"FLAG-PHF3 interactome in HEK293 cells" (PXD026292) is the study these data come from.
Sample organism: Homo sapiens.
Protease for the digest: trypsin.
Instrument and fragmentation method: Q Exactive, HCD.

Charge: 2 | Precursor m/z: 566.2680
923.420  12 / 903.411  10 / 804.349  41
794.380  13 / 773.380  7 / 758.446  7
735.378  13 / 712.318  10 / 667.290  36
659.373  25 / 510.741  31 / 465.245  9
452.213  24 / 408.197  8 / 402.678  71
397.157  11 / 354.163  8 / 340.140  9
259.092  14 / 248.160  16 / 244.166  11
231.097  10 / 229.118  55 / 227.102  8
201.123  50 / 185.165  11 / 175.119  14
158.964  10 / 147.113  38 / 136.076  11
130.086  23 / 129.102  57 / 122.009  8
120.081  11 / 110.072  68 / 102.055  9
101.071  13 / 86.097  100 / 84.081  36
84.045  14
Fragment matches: y1 +K at 147.113 | y2 +T at 248.160 | y3 +C(mmts) at 397.157 | y6 +GNV at 667.290 | y7 +H at 804.349 | y7^2 at 402.678 | y8 +V at 903.411 | y8^2 at 452.213 | b2 +DL at 229.118 | b4 +VH at 465.245 | b7 +GNV at 735.378 | y1-H2O at 129.102 | y1-NH3 at 130.086 | a2 at 201.123 | internal VHGN at 408.197 | K-NH3 immonium at 84.081 | L/I immonium at 86.097 | H immonium at 110.072
Peptide matches: {"DLVHGNVC(mmts)TK": "firm, 99%"}
Elemental formula: C46H78N14O15S2
Calculated mass: 1130.5212 Da
Share of listed intensity explained: 72%
Cleavages seen: 6 of 9
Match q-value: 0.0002
Neutral mass: 1130.521 Da
Residues whose order the peaks leave open: D1-L2, G5-V7